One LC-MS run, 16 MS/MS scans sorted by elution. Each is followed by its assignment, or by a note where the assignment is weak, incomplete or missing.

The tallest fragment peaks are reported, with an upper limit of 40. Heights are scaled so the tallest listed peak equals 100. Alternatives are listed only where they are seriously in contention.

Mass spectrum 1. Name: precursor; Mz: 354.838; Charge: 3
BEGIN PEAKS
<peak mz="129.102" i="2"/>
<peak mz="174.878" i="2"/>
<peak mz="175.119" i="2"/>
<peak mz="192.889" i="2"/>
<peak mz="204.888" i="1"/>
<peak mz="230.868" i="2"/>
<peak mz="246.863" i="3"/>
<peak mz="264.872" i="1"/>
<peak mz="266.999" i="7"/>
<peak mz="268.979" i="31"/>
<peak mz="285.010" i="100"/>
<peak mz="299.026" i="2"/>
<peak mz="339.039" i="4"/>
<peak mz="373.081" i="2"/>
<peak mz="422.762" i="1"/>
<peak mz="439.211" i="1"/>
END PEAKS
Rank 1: unknown
Measured neutral mass: 1061.492 Da

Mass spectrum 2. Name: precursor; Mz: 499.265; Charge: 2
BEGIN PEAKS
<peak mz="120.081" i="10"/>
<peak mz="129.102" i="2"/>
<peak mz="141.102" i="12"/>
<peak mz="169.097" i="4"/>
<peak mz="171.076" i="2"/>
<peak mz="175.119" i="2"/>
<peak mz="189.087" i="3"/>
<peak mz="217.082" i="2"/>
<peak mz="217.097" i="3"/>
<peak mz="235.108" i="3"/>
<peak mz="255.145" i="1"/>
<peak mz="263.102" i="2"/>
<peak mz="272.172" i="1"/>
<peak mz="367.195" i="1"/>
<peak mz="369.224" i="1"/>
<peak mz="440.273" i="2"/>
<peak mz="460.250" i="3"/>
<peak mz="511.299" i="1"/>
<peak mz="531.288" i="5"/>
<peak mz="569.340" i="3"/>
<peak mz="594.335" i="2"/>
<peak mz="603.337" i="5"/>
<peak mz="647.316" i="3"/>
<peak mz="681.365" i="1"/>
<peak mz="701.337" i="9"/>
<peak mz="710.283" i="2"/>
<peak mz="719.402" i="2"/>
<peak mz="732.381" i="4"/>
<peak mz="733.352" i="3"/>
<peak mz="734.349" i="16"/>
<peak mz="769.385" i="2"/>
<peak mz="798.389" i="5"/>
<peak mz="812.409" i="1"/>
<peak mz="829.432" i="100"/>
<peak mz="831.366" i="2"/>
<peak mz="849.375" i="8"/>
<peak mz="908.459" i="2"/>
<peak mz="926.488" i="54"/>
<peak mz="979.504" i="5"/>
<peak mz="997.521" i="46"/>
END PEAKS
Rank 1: APPEYHRK
Confidence in the match: strong, 95%
Other possibilities: -
Modifications: none
Calculated monoisotopic mass: 996.5141 Da
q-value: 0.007
Measured neutral mass: 996.515 Da
Fragment annotation: 829.43: y6 | 926.49: y7 | 997.52: p | 141.10: a2 | 603.34: y4 | 732.38: y5 | 169.10: b2 | 129.10: y1-H2O | 440.27: y3 | 812.41: y6-NH3

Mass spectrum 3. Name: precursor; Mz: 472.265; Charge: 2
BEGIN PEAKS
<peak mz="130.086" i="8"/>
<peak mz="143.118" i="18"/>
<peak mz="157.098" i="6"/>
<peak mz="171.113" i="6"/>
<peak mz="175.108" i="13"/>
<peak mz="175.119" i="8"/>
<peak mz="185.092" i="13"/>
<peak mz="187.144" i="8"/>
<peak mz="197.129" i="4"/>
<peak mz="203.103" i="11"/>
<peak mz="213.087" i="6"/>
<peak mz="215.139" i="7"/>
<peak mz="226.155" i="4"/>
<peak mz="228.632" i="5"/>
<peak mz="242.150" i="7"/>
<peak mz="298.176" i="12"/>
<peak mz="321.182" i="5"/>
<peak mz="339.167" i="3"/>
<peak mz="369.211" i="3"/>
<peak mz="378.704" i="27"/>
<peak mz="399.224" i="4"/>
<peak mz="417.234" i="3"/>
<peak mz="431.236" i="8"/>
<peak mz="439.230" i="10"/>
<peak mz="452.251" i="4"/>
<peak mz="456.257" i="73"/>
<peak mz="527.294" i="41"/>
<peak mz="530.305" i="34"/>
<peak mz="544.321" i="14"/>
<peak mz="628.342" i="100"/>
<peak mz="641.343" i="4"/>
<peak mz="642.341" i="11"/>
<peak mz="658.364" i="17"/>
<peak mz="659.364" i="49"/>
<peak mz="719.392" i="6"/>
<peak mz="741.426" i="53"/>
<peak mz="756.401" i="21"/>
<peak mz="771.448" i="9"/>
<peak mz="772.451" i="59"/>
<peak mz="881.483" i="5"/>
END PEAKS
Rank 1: unidentified
Measured neutral mass: 942.515 Da

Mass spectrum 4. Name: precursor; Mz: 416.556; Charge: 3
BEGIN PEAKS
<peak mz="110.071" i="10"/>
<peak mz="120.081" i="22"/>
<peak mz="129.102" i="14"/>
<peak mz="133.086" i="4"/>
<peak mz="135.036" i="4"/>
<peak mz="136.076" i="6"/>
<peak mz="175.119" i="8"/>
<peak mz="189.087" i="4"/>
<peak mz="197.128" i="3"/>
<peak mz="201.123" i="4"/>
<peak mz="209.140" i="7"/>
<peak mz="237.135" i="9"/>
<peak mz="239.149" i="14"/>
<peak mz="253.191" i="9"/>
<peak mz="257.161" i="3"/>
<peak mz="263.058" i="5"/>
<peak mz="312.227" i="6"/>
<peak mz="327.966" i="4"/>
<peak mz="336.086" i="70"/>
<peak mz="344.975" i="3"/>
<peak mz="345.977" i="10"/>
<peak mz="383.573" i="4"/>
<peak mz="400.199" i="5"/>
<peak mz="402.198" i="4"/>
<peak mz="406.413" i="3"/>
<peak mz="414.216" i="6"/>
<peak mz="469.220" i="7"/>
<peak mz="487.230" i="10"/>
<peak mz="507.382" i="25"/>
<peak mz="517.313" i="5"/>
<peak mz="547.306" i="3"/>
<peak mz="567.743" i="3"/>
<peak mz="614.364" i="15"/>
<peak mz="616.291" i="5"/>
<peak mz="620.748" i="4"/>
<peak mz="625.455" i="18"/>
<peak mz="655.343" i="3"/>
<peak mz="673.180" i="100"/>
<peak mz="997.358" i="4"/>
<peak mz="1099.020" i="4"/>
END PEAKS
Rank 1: HVYSFPNKQK
Confidence in the match: very strong, 98%
Other possibilities: -
Modifications: none
Calculated monoisotopic mass: 1246.6459 Da
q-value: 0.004
Measured neutral mass: 1246.646 Da
Fragment annotation: 120.08: Imm-F | 614.36: y5 | 129.10: y1-H2O | 110.07: Imm-H | 487.23: b4 | 237.14: b2 | 469.22: b4-H2O | 209.14: a2 | 136.08: Imm-Y | 517.31: y4 | 400.20: b3 | 616.29: b5-H2O | 257.16: y2-H2O

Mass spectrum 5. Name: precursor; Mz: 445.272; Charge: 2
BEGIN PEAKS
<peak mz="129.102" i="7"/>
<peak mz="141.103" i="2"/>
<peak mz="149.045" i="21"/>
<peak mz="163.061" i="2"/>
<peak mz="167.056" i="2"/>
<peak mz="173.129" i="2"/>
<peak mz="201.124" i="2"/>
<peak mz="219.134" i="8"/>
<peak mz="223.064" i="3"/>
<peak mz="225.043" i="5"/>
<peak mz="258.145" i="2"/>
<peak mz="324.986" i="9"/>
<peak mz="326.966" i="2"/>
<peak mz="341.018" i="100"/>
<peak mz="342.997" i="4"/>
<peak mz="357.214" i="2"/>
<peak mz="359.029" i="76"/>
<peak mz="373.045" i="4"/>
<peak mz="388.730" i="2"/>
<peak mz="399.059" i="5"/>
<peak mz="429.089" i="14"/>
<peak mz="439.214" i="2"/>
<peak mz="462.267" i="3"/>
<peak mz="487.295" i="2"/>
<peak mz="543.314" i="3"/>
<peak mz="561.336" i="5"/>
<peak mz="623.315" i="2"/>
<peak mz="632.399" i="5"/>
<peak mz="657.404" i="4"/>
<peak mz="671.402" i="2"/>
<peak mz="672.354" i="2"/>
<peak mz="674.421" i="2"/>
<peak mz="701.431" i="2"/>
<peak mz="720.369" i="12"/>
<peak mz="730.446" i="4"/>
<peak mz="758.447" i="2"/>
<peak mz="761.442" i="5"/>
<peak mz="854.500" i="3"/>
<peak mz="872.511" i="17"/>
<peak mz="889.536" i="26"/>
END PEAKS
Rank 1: KETKALSL
Confidence in the match: strong, 90%
Other possibilities: -
Modifications: none
Calculated monoisotopic mass: 888.5280 Da
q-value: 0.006
Measured neutral mass: 888.529 Da
Fragment annotation: 889.54: p | 219.13: y2 | 761.44: y7 | 632.40: y6 | 730.45: a7 | 758.45: b7 | 201.12: y2-H2O | 671.40: b6 | 258.15: b2

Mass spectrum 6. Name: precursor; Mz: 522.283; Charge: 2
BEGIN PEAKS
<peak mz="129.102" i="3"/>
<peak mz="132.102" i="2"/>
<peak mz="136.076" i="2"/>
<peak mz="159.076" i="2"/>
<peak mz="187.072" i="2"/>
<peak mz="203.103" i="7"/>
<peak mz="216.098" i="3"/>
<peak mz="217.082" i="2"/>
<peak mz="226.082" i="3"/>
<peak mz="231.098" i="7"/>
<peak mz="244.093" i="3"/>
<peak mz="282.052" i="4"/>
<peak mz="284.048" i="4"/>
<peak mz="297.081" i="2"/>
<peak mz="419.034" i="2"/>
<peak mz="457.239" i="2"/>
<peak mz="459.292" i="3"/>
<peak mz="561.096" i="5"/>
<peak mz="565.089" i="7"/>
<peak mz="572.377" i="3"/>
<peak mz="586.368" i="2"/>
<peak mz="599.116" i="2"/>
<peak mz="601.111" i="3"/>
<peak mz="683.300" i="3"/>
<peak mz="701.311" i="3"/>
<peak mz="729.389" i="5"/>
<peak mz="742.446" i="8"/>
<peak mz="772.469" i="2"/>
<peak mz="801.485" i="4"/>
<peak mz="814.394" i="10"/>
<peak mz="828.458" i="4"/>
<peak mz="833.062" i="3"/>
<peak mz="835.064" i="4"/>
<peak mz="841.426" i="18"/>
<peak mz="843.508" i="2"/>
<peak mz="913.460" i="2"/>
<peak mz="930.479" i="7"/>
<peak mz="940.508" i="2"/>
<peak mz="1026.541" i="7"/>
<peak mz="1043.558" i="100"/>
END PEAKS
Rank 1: unassigned
Measured neutral mass: 1042.551 Da

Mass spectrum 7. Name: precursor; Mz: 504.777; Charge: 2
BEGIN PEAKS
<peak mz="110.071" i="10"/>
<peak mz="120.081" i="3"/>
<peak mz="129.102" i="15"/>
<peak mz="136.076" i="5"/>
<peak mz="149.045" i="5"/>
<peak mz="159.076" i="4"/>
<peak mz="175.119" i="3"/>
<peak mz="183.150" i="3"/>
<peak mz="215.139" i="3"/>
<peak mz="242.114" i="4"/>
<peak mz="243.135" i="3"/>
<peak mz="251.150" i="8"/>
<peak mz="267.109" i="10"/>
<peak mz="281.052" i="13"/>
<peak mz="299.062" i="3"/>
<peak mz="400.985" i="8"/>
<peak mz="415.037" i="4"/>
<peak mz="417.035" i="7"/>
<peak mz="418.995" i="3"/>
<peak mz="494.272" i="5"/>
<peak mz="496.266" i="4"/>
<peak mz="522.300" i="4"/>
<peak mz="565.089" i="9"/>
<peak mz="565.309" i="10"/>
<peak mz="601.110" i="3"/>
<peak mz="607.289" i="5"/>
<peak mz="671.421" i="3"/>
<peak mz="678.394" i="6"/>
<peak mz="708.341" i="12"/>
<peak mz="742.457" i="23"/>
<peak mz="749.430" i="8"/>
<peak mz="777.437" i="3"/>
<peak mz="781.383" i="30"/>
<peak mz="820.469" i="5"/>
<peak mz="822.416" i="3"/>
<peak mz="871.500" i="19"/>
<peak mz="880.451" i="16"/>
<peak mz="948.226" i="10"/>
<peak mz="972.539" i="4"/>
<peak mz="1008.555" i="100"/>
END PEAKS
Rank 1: TSAAIAGVYR
Confidence in the match: strong, 90%
Other possibilities: -
Modifications: none
Calculated monoisotopic mass: 1007.5400 Da
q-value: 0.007
Measured neutral mass: 1007.539 Da
Fragment annotation: 1008.56: p | 565.31: y5 | 749.43: y7 | 678.39: y6 | 820.47: y8 | 494.27: y4 | 136.08: Imm-Y | 496.27: p-NH3 2+ | 242.11: b3-H2O | 175.12: y1

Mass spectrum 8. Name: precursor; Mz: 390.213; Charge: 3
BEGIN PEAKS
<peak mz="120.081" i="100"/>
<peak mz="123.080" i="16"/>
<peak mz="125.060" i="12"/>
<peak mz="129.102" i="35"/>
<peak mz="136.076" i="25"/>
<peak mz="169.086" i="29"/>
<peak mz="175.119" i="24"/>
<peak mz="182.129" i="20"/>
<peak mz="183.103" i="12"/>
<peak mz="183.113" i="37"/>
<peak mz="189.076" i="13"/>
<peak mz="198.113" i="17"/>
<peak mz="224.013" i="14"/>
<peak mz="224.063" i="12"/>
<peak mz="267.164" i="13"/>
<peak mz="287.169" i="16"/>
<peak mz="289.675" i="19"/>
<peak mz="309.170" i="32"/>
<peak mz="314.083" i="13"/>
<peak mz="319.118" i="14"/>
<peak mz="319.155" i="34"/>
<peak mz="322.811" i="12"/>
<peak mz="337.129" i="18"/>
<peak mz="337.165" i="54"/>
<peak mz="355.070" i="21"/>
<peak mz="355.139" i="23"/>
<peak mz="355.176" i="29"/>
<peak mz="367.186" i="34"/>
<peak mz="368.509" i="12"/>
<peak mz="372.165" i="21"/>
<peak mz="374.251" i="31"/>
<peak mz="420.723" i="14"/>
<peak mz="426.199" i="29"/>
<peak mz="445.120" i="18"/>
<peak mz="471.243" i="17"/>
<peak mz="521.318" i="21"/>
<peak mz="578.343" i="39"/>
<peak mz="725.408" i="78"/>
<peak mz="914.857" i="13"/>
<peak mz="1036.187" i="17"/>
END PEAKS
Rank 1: QVTDFGFAKR
Confidence in the match: strong, 90%
Other possibilities: -
Modifications: none
Calculated monoisotopic mass: 1167.6037 Da
Measured neutral mass: 1167.617 Da
Fragment annotation: 120.08: Imm-F | 725.41: y6 | 578.34: y5 | 374.25: y3 | 426.20: b4-H2O | 175.12: y1 | 521.32: y4 | 289.68: y5 2+ | 471.24: y8 2+ | 420.72: y7 2+

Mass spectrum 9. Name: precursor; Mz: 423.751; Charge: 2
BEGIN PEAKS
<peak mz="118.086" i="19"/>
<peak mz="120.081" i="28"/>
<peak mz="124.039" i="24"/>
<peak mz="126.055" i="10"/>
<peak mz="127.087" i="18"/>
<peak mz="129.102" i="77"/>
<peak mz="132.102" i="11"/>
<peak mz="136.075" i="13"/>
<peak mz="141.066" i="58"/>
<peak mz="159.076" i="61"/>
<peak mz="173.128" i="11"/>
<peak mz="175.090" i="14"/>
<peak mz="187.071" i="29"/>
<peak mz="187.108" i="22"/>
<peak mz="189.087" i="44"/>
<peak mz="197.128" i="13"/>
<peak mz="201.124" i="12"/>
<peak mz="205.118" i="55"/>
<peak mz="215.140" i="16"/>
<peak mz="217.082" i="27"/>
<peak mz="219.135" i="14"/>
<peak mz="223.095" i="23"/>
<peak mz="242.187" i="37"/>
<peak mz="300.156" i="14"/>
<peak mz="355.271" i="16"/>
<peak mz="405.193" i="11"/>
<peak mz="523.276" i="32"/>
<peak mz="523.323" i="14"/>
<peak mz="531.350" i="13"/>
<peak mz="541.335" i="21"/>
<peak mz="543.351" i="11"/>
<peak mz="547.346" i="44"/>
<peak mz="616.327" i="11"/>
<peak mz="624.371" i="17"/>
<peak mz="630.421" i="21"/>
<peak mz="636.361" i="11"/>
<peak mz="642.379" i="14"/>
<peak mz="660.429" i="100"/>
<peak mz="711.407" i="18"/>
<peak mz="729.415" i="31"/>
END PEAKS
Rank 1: GELKITSV
Confidence in the match: moderate, 80%
Other possibilities: -
Measured neutral mass: 845.487 Da
Fragment annotation: 660.43: y6 | 159.08: a2 | 205.12: y2 | 189.09: int. TS | 547.35: y5 | 242.19: int. LK | 729.42: b7 | 187.07: b2 | 187.11: y2-H2O | 541.34: b5 | 118.09: y1 | 711.41: b7-H2O | 624.37: b6-H2O | 215.14: int. IT | 355.27: int. LKI | 300.16: b3 | 523.32: b5-H2O | 642.38: b6 | 197.13: int. IT-H2O

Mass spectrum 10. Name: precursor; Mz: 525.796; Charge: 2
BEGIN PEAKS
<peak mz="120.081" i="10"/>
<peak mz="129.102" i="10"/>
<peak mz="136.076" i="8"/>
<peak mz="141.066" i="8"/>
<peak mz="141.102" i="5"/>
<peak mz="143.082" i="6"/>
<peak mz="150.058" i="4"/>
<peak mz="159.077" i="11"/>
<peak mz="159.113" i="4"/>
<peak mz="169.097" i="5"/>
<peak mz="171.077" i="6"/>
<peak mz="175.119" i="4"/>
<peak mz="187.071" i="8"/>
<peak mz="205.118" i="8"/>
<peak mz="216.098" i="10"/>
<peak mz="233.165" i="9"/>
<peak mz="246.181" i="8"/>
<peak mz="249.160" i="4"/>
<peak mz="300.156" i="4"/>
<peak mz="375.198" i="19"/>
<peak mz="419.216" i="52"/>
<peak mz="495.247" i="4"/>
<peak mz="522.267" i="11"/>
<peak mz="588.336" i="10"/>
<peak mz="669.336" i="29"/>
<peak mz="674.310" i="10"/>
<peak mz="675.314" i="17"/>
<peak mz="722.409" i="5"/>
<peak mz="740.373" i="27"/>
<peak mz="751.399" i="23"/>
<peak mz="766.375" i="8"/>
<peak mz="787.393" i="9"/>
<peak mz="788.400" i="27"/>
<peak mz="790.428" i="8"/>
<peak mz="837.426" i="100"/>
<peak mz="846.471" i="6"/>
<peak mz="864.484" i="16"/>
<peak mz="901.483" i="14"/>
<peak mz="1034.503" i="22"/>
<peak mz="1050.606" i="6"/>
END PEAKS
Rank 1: no peptide assigned
Measured neutral mass: 1049.577 Da

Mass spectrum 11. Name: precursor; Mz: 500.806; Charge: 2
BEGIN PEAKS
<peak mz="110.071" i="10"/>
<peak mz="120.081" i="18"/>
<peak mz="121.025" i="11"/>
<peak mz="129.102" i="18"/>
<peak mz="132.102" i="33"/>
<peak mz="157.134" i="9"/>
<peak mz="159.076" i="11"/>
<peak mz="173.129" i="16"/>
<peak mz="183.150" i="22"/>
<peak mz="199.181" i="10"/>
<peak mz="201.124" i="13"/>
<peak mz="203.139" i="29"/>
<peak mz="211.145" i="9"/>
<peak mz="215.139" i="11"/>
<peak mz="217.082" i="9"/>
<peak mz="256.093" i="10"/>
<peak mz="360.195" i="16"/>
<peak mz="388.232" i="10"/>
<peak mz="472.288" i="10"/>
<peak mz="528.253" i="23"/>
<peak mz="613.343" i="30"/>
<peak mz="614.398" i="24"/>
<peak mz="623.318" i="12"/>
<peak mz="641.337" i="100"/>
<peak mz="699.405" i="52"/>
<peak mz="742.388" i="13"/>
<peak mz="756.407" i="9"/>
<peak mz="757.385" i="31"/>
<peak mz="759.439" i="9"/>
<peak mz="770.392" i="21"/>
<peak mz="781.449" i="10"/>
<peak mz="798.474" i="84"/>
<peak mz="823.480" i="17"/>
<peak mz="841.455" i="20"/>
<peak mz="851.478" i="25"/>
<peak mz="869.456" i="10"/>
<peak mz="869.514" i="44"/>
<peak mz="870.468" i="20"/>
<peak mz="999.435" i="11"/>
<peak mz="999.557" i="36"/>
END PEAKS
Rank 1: KLIQSEVAL
Confidence in the match: weak, 45%
Other possibilities: KLTENLVAL [weak, 40%]
The evidence is split between these peptides.
Measured neutral mass: 999.597 Da
Fragment annotation (best match): 798.47: b7 | 699.41: b6 | 869.51: b8 | 132.10: y1 | 203.14: y2 | 781.45: b7-NH3

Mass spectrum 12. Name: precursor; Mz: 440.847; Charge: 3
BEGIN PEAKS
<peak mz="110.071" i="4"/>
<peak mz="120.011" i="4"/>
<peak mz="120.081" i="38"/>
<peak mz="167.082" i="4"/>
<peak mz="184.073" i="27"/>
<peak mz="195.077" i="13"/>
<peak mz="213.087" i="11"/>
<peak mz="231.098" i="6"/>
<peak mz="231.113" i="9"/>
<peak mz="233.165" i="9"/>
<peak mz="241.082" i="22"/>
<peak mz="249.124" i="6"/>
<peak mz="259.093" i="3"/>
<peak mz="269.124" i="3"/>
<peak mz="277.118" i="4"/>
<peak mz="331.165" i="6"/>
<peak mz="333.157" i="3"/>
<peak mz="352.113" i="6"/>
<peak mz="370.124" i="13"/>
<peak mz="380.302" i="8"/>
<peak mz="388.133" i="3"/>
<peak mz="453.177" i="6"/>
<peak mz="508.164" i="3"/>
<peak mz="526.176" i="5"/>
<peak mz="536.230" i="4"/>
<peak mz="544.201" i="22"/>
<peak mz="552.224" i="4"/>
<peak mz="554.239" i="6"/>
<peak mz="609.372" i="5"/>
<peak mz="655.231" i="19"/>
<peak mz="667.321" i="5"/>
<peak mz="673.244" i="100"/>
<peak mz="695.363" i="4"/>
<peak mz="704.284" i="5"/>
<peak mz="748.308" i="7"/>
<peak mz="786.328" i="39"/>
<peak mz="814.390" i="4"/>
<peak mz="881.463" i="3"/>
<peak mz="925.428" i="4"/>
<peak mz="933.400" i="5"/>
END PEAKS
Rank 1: none found
Measured neutral mass: 1319.519 Da

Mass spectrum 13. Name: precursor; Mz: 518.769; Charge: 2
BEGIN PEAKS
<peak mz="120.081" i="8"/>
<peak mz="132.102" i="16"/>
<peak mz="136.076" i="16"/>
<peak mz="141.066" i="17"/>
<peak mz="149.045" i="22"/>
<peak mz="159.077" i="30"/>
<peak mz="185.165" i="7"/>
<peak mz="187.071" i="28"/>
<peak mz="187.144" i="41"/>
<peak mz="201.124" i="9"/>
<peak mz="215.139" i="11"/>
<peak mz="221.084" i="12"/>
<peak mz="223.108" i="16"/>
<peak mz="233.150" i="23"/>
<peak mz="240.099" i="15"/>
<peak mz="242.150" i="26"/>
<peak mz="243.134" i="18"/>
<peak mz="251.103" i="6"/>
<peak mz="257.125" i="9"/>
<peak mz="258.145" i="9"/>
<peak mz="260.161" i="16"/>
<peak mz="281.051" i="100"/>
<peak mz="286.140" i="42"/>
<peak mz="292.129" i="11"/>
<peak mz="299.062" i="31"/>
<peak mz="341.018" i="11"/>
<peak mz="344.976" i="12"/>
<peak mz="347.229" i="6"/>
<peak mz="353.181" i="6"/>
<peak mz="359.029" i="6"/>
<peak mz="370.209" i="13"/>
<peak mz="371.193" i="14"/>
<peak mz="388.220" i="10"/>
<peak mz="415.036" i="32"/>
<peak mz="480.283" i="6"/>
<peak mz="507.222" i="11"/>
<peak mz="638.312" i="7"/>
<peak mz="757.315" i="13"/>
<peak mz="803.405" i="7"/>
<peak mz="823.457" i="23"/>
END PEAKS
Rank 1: GEVISYQQL
Confidence in the match: very strong, 98%
Other possibilities: -
Modifications: none
Calculated monoisotopic mass: 1035.5237 Da
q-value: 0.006
Measured neutral mass: 1035.523 Da
Fragment annotation: 286.14: b3 | 159.08: a2 | 187.07: b2 | 242.15: y2-H2O | 243.13: y2-NH3 | 132.10: y1 | 136.08: Imm-Y | 260.16: y2 | 371.19: y3-NH3 | 370.21: y3-H2O | 507.22: int. SYQQ | 388.22: y3 | 258.15: a3 | 638.31: y5

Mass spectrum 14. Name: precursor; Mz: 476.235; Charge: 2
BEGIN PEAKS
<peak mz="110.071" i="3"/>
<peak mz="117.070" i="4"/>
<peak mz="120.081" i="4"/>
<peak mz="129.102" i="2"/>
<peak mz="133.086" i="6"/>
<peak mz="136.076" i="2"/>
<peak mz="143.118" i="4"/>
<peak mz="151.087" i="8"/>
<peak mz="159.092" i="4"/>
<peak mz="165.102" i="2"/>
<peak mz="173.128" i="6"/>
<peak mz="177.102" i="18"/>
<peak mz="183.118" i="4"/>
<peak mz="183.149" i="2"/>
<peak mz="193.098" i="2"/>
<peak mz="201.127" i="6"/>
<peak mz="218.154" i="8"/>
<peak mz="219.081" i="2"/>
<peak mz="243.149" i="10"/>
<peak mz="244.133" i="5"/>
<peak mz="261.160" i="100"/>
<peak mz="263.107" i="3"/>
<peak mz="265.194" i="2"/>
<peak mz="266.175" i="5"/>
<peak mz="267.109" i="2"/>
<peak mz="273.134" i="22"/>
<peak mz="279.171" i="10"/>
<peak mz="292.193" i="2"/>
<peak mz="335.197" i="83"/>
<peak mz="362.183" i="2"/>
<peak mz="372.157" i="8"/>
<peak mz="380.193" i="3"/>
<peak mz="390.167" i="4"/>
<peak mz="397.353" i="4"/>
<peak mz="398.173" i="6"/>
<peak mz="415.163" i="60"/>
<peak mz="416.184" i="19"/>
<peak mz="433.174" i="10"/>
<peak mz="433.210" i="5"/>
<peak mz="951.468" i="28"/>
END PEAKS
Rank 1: unidentified
Measured neutral mass: 950.455 Da

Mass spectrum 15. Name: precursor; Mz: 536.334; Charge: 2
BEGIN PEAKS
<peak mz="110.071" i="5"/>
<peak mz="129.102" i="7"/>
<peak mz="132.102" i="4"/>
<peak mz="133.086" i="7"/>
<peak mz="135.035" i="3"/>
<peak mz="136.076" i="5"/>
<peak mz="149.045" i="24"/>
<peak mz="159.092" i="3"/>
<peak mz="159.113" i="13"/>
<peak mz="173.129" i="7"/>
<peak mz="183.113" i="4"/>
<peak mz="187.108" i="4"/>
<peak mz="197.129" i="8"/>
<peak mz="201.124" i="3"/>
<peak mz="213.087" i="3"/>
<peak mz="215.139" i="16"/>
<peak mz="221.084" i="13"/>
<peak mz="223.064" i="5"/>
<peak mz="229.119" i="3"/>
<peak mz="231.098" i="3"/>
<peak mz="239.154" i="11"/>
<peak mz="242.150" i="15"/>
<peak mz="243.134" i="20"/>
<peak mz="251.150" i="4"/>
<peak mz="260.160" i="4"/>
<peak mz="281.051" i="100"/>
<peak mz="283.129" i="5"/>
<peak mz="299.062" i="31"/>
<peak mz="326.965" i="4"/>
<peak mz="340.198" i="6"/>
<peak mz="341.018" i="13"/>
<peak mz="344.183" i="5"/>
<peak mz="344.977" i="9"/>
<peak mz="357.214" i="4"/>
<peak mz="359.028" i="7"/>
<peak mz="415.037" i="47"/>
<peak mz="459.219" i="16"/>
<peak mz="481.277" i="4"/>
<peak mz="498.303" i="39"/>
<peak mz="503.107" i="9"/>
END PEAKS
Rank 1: none found
Measured neutral mass: 1070.653 Da

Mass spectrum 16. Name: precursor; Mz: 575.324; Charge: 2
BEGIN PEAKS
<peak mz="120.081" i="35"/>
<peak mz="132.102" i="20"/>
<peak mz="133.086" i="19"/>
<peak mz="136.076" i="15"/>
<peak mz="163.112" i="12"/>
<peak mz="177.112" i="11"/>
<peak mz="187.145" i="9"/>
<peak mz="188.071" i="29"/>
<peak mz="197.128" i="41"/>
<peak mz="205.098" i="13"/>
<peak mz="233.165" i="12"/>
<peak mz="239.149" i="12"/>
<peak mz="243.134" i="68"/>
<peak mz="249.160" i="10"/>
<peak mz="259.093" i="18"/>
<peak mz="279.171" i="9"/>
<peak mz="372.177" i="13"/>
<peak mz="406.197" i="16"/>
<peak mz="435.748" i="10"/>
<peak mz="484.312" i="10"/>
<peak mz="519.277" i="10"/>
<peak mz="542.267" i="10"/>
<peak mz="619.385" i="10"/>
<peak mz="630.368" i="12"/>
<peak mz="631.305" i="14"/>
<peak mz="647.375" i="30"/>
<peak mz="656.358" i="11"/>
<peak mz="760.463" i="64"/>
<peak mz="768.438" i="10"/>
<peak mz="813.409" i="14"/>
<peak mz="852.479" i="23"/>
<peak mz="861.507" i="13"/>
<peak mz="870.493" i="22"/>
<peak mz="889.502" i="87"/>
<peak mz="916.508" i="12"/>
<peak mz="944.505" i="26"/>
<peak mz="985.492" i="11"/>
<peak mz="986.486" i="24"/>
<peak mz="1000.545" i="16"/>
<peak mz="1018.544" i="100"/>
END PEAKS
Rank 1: KLLEYIEEI
Confidence in the match: moderate, 70%
Other possibilities: LEKYIIEEL [very weak, 15%]
The evidence is split between these peptides.
Measured neutral mass: 1148.633 Da
Fragment annotation (best match): 1018.54: b8 | 889.50: b7 | 243.13: y2-H2O | 760.46: b6 | 647.38: b5 | 132.10: y1 | 259.09: int. EE | 406.20: int. LEY | 136.08: Imm-Y | 861.51: a7 | 372.18: y3-H2O | 519.28: int. LLEY | 484.31: b4 | 619.39: a5

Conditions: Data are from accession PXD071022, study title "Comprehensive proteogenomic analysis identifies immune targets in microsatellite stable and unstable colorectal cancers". The sample analysed here came from Homo sapiens. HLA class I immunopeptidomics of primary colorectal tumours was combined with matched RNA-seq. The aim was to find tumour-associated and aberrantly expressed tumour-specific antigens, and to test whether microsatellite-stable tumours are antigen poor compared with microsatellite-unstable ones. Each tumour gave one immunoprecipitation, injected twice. Sample details: material: primary tumor tissue (colon); clinical group: colorectal adenocarcinoma; extract: HLA class I peptides (W6/32 immunoprecipitation). Sample preparation did not include digestion with a protease. Source instrument: Orbitrap Ascend.